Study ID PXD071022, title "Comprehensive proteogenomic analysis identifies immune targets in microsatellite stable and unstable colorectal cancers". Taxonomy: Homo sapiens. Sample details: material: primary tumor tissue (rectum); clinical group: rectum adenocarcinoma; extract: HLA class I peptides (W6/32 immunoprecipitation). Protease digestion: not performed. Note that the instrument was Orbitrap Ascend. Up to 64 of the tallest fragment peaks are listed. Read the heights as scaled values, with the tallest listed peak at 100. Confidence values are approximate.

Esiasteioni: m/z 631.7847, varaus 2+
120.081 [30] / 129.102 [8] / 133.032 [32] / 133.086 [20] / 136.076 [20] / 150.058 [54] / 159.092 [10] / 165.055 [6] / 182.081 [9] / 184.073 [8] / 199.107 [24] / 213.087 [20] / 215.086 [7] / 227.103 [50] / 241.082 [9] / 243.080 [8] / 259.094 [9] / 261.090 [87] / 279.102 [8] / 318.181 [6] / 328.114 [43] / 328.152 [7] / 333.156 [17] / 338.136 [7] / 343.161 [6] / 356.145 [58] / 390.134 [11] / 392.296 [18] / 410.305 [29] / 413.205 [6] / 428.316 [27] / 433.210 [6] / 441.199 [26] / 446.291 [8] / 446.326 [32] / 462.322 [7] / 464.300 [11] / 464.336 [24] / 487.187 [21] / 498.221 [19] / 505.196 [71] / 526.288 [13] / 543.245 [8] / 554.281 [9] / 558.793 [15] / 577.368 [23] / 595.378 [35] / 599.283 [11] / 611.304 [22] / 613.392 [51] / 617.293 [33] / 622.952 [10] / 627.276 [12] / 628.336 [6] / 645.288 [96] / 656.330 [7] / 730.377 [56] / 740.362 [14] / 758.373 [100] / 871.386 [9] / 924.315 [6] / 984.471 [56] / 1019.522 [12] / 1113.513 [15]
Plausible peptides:
* IPDDLGFPEEM - 0.99
Molecular formula: C56H83N11O20S
Error: +0.9 ppm
Matched intensity: 56%
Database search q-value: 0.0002
Protein match: Protein c-Fos (FOS, P01100)
Residues: 206-216
Taxon: Homo sapiens
Observed mass: 1261.555 Da
Identified fragments:
* 758.373 = b7
* 645.288 = int PDDLGF
* 261.090 = y2-H2O
* 505.196 = y4
* 356.145 = int PEE
* 984.471 = b9
* 730.377 = a7
* 150.058 = y1
* 328.114 = int PDD
* 120.081 = imm(F)
* 441.199 = b4
* 611.304 = b6
* 487.187 = y4-H2O
* 498.221 = int PDDLG
* 1113.513 = b10
* 740.362 = b7-H2O
* 526.288 = a5
* 390.134 = y3-H2O
* 554.281 = b5
* 279.102 = y2
* 338.136 = int PEE-H2O
* 433.210 = int DLGF
* 413.205 = a4
* 318.181 = int LGF